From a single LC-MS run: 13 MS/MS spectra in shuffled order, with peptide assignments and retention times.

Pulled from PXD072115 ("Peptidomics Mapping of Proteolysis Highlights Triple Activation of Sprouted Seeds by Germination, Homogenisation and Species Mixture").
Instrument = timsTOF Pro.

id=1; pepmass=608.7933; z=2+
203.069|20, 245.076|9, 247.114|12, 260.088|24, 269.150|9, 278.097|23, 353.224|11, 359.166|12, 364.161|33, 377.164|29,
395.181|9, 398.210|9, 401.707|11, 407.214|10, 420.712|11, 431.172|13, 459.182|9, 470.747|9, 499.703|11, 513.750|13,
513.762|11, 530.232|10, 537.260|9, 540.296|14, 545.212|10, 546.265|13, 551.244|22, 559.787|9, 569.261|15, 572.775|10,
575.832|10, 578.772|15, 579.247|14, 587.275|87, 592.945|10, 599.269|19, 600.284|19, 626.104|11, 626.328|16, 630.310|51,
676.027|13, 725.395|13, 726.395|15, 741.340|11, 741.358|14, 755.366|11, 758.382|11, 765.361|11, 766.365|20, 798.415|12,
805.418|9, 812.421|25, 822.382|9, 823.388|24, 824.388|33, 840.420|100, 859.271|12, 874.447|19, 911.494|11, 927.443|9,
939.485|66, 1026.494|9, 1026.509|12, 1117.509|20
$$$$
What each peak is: [(278.097, "y3 +SDG"), (377.164, "y4 +V"), (630.310, "y7 +PGV"), (1117.509, "y11"), (431.172, "b4"), (587.275, "b5 +R"), (741.358, "b7 +PG"), (840.420, "b8 +V"), (420.712, "b8^2"), (939.485, "b9 +V"), (1026.509, "b10 +S"), (513.762, "b10^2"), (260.088, "y3-H2O"), (569.261, "b5-H2O"), (823.388, "b8-NH3"), (812.421, "a8"), (911.494, "a9"), (600.284, "parent-NH3^2"), (245.076, "int DE"), (398.210, "int SRPG")]
Proposed peptide: VDESRPGVVSDG
How sure: 99%
Eluted at 12.5 min

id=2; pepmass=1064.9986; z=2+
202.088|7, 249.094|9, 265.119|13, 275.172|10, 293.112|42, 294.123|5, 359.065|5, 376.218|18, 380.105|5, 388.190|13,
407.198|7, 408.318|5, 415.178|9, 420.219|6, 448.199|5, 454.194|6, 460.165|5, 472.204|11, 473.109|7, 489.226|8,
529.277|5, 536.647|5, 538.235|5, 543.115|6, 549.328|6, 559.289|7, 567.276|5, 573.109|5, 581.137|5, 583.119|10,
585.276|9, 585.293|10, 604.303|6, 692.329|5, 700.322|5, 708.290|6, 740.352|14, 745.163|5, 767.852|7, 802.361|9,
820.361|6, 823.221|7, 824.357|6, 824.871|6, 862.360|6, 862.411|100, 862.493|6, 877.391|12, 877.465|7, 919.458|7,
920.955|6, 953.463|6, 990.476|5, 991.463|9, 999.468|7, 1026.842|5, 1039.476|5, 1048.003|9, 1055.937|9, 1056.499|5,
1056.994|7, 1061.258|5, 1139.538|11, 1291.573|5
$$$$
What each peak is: [(275.172, "y2 +QK"), (376.218, "y3 +T"), (740.352, "y6 +SNY"), (953.463, "y8 +NV"), (1139.538, "y10 +GE"), (862.411, "y16^2"), (293.112, "b2 +EY"), (604.303, "b5 +IPT"), (820.361, "b7 +SE"), (877.391, "b8 +G"), (990.476, "b9 +I"), (991.463, "y18-H2O^2"), (388.190, "b3-H2O"), (802.361, "b7-H2O"), (265.119, "a2"), (1056.499, "parent-NH3^2"), (415.178, "int PTSE"), (472.204, "int PTSEG"), (1056.994, "parent-NH3^2+i")]
Proposed peptide: EYIPTSEGIGENVSNYTQK
How sure: 99%
Eluted at 27.5 min

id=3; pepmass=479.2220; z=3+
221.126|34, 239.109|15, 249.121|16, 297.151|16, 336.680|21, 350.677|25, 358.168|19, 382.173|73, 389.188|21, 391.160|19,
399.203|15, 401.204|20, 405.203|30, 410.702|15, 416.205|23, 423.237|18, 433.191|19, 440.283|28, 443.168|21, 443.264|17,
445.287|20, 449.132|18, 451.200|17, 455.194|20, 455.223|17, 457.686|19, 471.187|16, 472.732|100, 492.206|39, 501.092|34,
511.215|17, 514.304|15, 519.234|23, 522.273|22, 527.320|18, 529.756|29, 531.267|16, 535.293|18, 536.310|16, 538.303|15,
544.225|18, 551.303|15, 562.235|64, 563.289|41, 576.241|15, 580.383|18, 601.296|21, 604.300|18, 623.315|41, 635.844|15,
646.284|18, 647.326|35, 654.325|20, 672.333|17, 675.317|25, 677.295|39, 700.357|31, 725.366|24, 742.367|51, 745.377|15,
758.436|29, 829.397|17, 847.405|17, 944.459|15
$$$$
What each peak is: [(382.173, "y3 +HEP"), (519.234, "y4 +H"), (677.295, "y6 +TG"), (847.405, "y8 +GL"), (944.459, "y9 +P"), (472.732, "y9^2"), (529.756, "y10^2 +N"), (249.121, "b2 +TF"), (492.206, "b4 +EN"), (646.284, "b6 +PG"), (829.397, "y8-H2O"), (221.126, "a2"), (391.160, "int FEN"), (433.191, "int TGHH")]
Proposed peptide: TFENPGLTGHHEP
How sure: 99%
Eluted at 17.5 min

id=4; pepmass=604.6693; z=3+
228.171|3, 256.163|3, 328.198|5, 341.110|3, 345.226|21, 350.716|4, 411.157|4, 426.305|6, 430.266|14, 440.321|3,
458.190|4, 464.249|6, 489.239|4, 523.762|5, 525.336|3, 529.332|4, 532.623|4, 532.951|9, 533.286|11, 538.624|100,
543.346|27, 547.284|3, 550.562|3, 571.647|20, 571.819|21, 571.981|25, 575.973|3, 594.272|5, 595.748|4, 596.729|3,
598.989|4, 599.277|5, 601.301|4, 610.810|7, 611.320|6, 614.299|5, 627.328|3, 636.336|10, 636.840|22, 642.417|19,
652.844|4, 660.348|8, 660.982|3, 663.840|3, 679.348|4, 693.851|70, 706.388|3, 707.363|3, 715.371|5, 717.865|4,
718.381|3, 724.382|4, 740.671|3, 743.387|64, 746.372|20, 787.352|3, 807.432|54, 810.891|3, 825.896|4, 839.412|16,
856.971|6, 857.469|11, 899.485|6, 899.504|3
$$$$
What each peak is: [(345.226, "y3 +GLR"), (547.284, "y5 +SD"), (899.504, "y9"), (571.819, "y11^2 +SR"), (636.336, "y12^2 +E"), (693.851, "y13^2 +D"), (743.387, "y14^2 +V"), (807.432, "y15^2 +K"), (538.624, "y15^3"), (856.971, "y16^2 +V"), (571.647, "y16^3"), (426.305, "b4"), (328.198, "y3-NH3"), (627.328, "y12-H2O^2"), (598.989, "parent-NH3^3"), (571.981, "y16^3+i"), (857.469, "y16^2+i")]
Proposed peptide: VVKVDESRPGVVSDGLR
How sure: 99%
Eluted at 17.2 min

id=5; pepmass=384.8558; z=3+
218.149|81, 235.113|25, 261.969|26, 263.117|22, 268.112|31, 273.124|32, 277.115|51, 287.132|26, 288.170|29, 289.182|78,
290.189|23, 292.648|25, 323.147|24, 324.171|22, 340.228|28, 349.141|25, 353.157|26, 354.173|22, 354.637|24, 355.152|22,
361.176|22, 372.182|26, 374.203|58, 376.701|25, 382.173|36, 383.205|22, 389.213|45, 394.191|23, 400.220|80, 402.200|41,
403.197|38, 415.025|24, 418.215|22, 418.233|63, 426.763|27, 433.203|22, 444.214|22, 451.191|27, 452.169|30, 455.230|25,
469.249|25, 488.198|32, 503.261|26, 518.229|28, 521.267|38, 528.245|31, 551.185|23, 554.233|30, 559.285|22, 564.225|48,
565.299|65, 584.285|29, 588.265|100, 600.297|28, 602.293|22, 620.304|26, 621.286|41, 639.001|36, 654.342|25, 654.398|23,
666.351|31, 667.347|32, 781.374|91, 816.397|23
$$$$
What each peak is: [(218.149, "y2 +AK"), (289.182, "y3 +A"), (418.233, "y4 +E"), (565.299, "y5 +F"), (666.351, "y6 +T"), (781.374, "y7 +D"), (455.230, "y8^2 +K"), (372.182, "b4"), (588.265, "b6 +DT"), (400.220, "y4-H2O"), (354.173, "b4-H2O"), (402.200, "int GKDT")]
Proposed peptide: DAGKDTFEAAK
How sure: 99%
Eluted at 11.2 min

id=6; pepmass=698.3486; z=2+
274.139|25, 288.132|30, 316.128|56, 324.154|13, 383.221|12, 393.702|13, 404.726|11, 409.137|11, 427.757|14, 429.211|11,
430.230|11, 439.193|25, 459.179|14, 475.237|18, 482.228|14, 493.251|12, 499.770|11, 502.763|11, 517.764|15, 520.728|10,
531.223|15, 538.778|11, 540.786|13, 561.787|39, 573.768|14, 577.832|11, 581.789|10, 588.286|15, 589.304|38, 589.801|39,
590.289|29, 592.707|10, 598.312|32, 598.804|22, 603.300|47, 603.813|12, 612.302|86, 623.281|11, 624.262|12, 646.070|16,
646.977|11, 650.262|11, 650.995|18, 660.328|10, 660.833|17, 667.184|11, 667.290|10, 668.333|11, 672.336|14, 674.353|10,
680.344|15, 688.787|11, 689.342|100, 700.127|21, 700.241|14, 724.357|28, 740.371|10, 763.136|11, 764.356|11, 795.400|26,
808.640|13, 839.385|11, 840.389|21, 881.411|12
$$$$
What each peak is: [(274.139, "y3 +TPG"), (482.228, "y5 +AH"), (724.357, "y7 +IE"), (839.385, "y8 +D"), (540.786, "y10^2 +IK"), (316.128, "b2 +EW"), (429.211, "b3 +I"), (672.336, "b5 +KD"), (493.251, "b8^2 +IEA"), (561.787, "b9^2 +H"), (612.302, "b10^2 +T"), (660.833, "b11^2 +P"), (475.237, "y9-H2O^2"), (603.300, "b10-H2O^2"), (288.132, "a2"), (689.342, "parent-H2O^2"), (439.193, "int EAHT")]
Proposed peptide: EWIKDIEAHTPG
How sure: 99%
Eluted at 27.8 min

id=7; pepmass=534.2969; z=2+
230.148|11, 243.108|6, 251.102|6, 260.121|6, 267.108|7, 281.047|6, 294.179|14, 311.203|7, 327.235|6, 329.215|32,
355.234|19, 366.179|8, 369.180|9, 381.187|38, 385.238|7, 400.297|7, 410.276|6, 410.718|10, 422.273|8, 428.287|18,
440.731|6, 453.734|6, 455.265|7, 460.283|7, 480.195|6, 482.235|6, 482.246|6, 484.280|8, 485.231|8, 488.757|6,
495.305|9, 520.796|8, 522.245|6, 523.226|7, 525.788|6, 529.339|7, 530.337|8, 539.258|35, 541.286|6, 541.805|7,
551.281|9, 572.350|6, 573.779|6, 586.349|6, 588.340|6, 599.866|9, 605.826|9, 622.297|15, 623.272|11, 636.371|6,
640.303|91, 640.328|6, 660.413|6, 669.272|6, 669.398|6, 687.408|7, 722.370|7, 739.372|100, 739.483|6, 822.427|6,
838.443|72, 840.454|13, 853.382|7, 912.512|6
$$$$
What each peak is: [(381.187, "y3 +PQH"), (482.235, "y4 +T"), (539.258, "y5 +G"), (640.303, "y6 +T"), (739.372, "y7 +V"), (838.443, "y8 +V"), (230.148, "b2 +TK"), (329.215, "b3 +V"), (428.287, "b4 +V"), (529.339, "b5 +T"), (586.349, "b6 +G"), (687.408, "b7 +T"), (912.512, "b9 +PQ"), (267.108, "y2-NH3"), (622.297, "y6-H2O"), (623.272, "y6-NH3"), (410.718, "y8-H2O^2"), (311.203, "b3-H2O"), (410.276, "b4-H2O"), (669.398, "b7-H2O"), (525.788, "parent-NH3^2"), (260.121, "int TGT")]
Proposed peptide: TKVVTGTPQH
How sure: 99%
Eluted at 6.5 min

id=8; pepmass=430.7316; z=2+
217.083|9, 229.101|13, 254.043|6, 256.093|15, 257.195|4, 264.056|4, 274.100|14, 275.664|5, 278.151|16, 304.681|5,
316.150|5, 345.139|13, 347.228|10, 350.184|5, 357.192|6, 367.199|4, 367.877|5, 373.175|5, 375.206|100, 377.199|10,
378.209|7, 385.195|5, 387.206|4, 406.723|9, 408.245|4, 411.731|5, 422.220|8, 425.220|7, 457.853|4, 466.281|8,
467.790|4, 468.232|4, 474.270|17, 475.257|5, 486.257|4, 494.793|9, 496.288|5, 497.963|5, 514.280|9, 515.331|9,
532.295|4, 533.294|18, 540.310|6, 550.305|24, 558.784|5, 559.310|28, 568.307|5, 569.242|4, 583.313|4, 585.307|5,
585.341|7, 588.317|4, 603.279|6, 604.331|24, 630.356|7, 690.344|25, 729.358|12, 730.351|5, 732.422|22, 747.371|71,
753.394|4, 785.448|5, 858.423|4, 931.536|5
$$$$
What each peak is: [(278.151, "y2 +MK"), (375.206, "y3 +P"), (474.270, "y4 +V"), (690.344, "y6 +SE"), (747.371, "y7 +G"), (486.257, "b5"), (583.313, "b6 +P"), (585.307, "y5-H2O"), (729.358, "y7-H2O"), (730.351, "y7-NH3"), (422.220, "parent-NH3^2"), (316.150, "int SEV")]
Proposed peptide: LGSEVPMK
How sure: 99%
Eluted at 14.8 min

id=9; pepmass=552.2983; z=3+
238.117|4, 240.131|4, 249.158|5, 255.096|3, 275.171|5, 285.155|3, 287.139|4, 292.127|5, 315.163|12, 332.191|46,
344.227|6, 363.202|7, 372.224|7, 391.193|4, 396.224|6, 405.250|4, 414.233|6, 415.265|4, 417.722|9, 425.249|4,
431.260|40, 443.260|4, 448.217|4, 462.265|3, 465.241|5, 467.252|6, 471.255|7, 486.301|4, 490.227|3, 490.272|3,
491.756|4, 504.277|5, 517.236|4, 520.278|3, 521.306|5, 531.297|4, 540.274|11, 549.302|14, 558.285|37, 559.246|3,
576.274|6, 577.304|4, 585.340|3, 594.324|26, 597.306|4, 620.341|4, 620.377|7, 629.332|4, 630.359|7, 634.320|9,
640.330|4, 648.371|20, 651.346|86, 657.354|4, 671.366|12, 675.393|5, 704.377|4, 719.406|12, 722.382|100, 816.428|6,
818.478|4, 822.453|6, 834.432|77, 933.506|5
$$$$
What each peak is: [(275.171, "y2 +QK"), (332.191, "y3 +G"), (431.260, "y4 +V"), (594.324, "y5 +Y"), (651.346, "y6 +G"), (722.382, "y7 +A"), (597.306, "y12^2"), (405.250, "b3 +YLK"), (462.265, "b4 +G"), (549.302, "b5 +S"), (648.371, "b6 +V"), (719.406, "b7 +A"), (834.432, "b8 +D"), (417.722, "b8^2"), (933.506, "b9 +V"), (467.252, "b9^2"), (315.163, "y3-NH3"), (414.233, "y4-NH3"), (577.304, "y5-NH3"), (634.320, "y6-NH3"), (531.297, "b5-H2O"), (630.359, "b6-H2O"), (816.428, "b8-H2O"), (249.158, "a2"), (521.306, "a5"), (620.377, "a6"), (285.155, "int VGQ"), (292.127, "int AGY"), (372.224, "int KGSV"), (448.217, "int YVGQ")]
Proposed peptide: YLKGSVADVAGYVGQK
How sure: 99%
Eluted at 25.1 min

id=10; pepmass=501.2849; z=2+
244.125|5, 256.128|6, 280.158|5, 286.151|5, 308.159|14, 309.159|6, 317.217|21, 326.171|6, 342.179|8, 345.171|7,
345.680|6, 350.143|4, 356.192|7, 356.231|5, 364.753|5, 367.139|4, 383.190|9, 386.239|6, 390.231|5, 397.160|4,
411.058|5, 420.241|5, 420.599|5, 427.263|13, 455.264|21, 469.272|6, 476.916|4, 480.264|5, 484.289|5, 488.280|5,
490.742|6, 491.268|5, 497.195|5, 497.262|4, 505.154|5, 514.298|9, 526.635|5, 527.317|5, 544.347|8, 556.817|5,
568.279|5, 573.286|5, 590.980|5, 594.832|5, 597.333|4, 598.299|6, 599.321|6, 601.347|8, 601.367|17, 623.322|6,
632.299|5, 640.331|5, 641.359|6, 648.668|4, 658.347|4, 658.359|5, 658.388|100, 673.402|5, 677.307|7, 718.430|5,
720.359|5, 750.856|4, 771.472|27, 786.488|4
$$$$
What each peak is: [(317.217, "y3 +LGK"), (544.347, "y5 +QV"), (601.367, "y6 +G"), (658.388, "y7 +G"), (771.472, "y8 +L"), (386.239, "y8^2"), (527.317, "y5-NH3"), (641.359, "y7-NH3"), (326.171, "b3-H2O"), (383.190, "b4-H2O"), (342.179, "int GGQV"), (356.192, "int LGGQ")]
Proposed peptide: ETLGGQVLGK
How sure: 99%
Eluted at 20.8 min

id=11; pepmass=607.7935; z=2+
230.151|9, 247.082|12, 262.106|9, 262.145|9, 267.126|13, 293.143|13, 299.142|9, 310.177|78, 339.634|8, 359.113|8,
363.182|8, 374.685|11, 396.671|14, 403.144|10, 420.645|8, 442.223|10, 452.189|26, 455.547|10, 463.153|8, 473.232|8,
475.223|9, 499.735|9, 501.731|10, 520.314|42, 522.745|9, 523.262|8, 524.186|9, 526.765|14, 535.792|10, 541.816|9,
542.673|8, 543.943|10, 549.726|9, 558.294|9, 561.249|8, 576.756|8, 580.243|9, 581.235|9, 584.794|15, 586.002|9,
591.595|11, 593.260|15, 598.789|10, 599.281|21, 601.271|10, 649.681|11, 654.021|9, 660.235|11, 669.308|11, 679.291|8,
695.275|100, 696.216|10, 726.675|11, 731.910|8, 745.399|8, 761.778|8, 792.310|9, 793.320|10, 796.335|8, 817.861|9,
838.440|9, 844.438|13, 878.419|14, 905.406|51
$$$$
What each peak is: [(310.177, "y2 +KY"), (520.314, "y4 +PI"), (878.419, "y7 +DQD"), (452.189, "b4"), (580.243, "b5 +Q"), (695.275, "b6 +D"), (396.671, "b7^2 +P"), (905.406, "b8 +I"), (745.399, "y6-H2O"), (339.634, "b6-NH3^2"), (598.789, "parent-H2O^2"), (599.281, "parent-NH3^2")]
Proposed peptide: HQADQDPIKY
How sure: 99%
Eluted at 15.3 min

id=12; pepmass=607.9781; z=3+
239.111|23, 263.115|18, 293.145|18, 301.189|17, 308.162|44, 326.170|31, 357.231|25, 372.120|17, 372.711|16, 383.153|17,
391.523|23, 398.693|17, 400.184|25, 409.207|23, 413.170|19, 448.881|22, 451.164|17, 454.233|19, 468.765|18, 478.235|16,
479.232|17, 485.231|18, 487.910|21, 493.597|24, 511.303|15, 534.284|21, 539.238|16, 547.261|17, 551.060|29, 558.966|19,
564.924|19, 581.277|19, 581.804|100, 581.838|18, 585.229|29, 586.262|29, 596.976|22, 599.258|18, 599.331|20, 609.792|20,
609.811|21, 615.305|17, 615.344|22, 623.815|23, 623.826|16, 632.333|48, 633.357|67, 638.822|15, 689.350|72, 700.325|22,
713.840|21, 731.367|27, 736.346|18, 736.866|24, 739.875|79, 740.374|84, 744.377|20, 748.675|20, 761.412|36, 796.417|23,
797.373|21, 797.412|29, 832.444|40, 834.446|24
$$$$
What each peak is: [(633.357, "y6"), (761.412, "y7 +Q"), (832.444, "y8 +A"), (581.804, "y11^2 +TQT"), (632.333, "y12^2 +T"), (689.350, "y13^2 +N"), (739.875, "y14^2 +T"), (796.417, "y15^2 +L"), (301.189, "y3-H2O"), (615.344, "y6-H2O"), (744.377, "y7-NH3"), (623.815, "y12-NH3^2"), (731.367, "y14-NH3^2"), (326.170, "b3-H2O"), (740.374, "y14^2+i")]
Proposed peptide: ETLTNTTQTAQGKEATK
How sure: 99%
Eluted at 9.9 min

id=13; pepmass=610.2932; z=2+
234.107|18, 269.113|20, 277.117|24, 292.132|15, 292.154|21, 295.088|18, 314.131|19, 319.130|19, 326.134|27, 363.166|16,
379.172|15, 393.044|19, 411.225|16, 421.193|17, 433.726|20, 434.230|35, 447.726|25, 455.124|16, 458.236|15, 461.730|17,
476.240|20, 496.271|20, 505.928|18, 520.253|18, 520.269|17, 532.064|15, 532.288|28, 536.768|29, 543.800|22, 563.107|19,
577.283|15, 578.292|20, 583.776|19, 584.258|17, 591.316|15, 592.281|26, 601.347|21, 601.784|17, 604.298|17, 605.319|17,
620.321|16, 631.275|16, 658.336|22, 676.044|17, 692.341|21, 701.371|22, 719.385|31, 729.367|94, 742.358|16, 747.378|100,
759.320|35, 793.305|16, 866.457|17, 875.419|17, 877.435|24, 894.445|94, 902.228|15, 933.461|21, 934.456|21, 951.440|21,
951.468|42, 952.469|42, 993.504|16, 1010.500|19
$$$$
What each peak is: [(269.113, "y2 +SY"), (326.134, "y3 +G"), (277.117, "b2 +EF"), (532.288, "b4 +VR"), (747.378, "b7 +SGA"), (894.445, "b8 +F"), (447.726, "b8^2"), (951.468, "b9 +G"), (476.240, "b9^2"), (536.768, "y10-H2O^2"), (658.336, "b6-H2O"), (729.367, "b7-H2O"), (933.461, "b9-H2O"), (719.385, "a7"), (866.457, "a8"), (601.784, "parent-NH3^2"), (363.166, "int SGAF"), (934.456, "b9-H2O+i"), (952.469, "b9+i")]
Proposed peptide: EFVRSGAFGSY
How sure: 99%
Eluted at 27.8 min